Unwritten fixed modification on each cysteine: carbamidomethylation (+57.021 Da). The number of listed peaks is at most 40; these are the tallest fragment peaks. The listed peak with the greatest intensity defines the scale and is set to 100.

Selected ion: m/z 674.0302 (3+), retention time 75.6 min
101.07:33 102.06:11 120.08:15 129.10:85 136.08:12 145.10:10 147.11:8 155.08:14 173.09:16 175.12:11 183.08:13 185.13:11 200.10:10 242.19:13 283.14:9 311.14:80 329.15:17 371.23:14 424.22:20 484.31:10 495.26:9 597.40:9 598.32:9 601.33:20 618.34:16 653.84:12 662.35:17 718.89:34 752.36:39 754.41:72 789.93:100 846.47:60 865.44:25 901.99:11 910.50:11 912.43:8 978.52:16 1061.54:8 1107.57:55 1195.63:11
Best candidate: EAQLAALQYEEEKIRTK
Probability: 0.99
Runners-up: none
Mods: none | Elemental formula: C88H146N24O30 | Calculated mass: 2019.0637 Da | Mass error: +2.5 ppm | Protein: DISP complex protein LRCH3 (LRCH3, Q96II8) | Protein's organism: Homo sapiens | Observed mass: 2019.069 Da | Residues whose order the peaks leave open: E1-A2, Y9-T16
Identified fragments:
101.07,immonium Q
102.06,a(1)
129.10,y(1)-H2O
136.08,immonium Y
147.11,y(1)
173.09,a(2)
183.08,b(2)-H2O
185.13,internal LA
200.10,internal AQ
242.19,internal KI
311.14,b(3)-H2O
329.15,b(3)
371.23,internal EKI
424.22,b(4)-H2O
495.26,b(5)-H2O
598.32,y(9)²⁺
653.84,y(10)-NH3²⁺
662.35,y(10)²⁺
718.89,y(11)²⁺
754.41,y(12)²⁺
789.93,y(13)²⁺
846.47,y(14)²⁺
901.99,y(15)-NH3²⁺
910.50,y(15)²⁺
1195.63,y(9)

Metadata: Biological source: Homo sapiens. The sample: strain: K562; material: cytoplasmic fraction; extract: total protein; method: nanoLC-MS/MS Q Exactive Plus, data-dependent. Digestion of the proteins employed trypsin. Ions fragmented via HCD.